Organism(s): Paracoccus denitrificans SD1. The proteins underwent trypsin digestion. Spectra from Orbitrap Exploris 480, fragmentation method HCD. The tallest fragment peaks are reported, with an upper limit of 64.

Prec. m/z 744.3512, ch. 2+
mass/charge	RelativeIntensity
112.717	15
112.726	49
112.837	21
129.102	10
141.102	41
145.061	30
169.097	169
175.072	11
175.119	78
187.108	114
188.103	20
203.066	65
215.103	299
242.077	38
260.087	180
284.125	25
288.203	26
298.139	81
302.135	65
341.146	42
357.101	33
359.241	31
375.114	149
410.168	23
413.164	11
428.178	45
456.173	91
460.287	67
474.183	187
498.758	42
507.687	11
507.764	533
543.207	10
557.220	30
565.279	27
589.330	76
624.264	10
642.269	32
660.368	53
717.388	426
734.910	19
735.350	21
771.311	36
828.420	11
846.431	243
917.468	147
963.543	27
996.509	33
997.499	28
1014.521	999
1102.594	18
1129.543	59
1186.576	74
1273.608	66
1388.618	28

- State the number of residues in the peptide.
  Length: 15 residues.

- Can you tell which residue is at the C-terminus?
  R, arginine.

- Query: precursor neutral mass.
  Mass (neutral) 1486.688 Da, computed as (m/z − 1.00728) × 2.

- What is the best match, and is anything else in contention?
  VDSGDPAEGAETAIR (prob. 99%)

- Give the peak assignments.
  1014.521 y10
507.764 y10++
717.388 y7
215.103 b2
846.431 y8
474.183 b5
260.087 internal DSG
169.097 internal PA
375.114 internal DSGD
917.468 y9
187.108 a2
456.173 b5-H2O
298.139 internal PAE
175.119 y1
589.330 y5
1186.576 y12
460.287 y4
1273.608 y13
203.066 internal DS
302.135 b3
1129.543 y11
660.368 y6
341.146 b4-H2O
498.758 y10-H2O++
141.102 internal PA-CO
242.077 internal DSG-H2O
771.311 b8
996.509 y10-H2O
642.269 b7
359.241 y3
145.061 internal SG
1388.618 y14
997.499 y10-NH3
565.279 y11++
288.203 y2
284.125 b3-H2O
735.350 prec-H2O++
828.420 y8-H2O
413.164 internal DPAE
175.072 internal DS-CO
624.264 b7-H2O

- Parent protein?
  Nicotinate phosphoribosyltransferase (pncB, A1B0C0), residues 309 to 323.

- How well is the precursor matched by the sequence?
  The computed m/z is 744.3523; the error is therefore -1.4 ppm.

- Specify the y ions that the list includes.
  y1, y2, y3, y4, y5, y6, y7, y8, y9, y10, y11, y12, y13 and y14.

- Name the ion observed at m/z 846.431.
  For m/z 846.431, the assignment is y8: the last 8 residues (EGAETAIR), charge 1+.